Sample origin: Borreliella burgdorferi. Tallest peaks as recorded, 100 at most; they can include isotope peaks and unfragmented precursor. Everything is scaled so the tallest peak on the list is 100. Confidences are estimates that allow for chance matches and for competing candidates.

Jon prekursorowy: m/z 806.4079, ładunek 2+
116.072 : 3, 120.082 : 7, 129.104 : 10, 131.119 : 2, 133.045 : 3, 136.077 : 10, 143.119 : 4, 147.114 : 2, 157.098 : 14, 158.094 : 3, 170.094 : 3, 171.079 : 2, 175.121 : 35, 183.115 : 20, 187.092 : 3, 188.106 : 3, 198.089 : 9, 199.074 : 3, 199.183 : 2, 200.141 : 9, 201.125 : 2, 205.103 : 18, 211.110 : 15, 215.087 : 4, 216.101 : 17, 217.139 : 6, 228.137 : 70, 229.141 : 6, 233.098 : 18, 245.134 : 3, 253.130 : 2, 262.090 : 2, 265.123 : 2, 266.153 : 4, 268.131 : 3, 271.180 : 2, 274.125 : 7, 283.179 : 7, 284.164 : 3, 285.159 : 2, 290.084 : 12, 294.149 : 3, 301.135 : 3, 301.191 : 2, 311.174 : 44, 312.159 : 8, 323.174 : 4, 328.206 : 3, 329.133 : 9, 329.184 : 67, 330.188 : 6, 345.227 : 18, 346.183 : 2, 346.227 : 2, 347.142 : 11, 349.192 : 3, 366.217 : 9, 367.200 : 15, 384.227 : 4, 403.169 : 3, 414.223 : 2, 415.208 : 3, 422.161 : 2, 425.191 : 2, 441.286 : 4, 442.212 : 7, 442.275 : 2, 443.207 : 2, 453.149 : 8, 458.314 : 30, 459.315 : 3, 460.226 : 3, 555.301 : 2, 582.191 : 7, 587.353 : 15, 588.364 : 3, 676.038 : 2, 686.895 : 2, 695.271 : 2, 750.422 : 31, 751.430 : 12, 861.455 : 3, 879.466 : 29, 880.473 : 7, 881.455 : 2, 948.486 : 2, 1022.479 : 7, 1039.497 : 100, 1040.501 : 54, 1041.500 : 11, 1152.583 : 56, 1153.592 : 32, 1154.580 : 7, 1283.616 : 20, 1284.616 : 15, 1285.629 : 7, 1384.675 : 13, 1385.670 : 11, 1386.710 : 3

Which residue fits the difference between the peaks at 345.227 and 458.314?
Spacing 113.087 -> leucine or isoleucine (L/I), residue mass 113.084.

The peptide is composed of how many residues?
Residue count: 13.

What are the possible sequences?
LNTMIC[+57.0215]EYELGIR - very high, 99%

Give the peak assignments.
175.12 y1+
345.23 y3+
458.31 y4+
587.35 y5+
750.42 y6+
879.47 y7+
1039.50 y8+
1152.58 y9+
1283.62 y10+
1384.68 y11+
228.14 b2+
329.18 b3+
460.23 b4+
158.09 y1-NH3+
271.18 y2-NH3+
441.29 y4-NH3+
367.20 y6-NH3++
861.46 y7-H2O+
1022.48 y8-NH3+
211.11 b2-NH3+
311.17 b3-H2O+
312.16 b3-NH3+
442.21 b4-H2O+
555.30 b5-H2O+
200.14 a2+
301.19 a3+
188.11 internal NT-CO
198.09 internal NT-H2O
205.10 internal TM-CO
215.09 internal TM-H2O
216.10 internal NT
217.14 internal MI-CO
233.10 internal TM
245.13 internal MI
262.09 internal C[+57.0215]E-CO
274.13 internal IC[+57.0215]
290.08 internal C[+57.0215]E
329.13 internal NTM-H2O
346.18 internal TMI
347.14 internal NTM
403.17 internal IC[+57.0215]E
422.16 internal EYE
453.15 internal C[+57.0215]EY
582.19 internal C[+57.0215]EYE
133.05 C(cam) immonium
136.08 Y immonium
229.14 b2+ 13C
330.19 b3+ 13C
346.23 y3+ 13C
459.32 y4+ 13C
588.36 y5+ 13C
751.43 y6+ 13C
880.47 y7+ 13C
1040.50 y8+ 13C
1041.50 y8+ 13C2
1153.59 y9+ 13C
1154.58 y9+ 13C2
1284.62 y10+ 13C
1285.63 y10+ 13C2
1385.67 y11+ 13C

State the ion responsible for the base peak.
The ion y8+ accounts for m/z 1039.497: the last 8 residues (CEYELGIR), charge 1+.

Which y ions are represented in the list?
y1, y3, y4, y5, y6, y7, y8, y9, y10 and y11.

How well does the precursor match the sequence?
By calculation the m/z is 806.3971, which means an error of +13.4 ppm.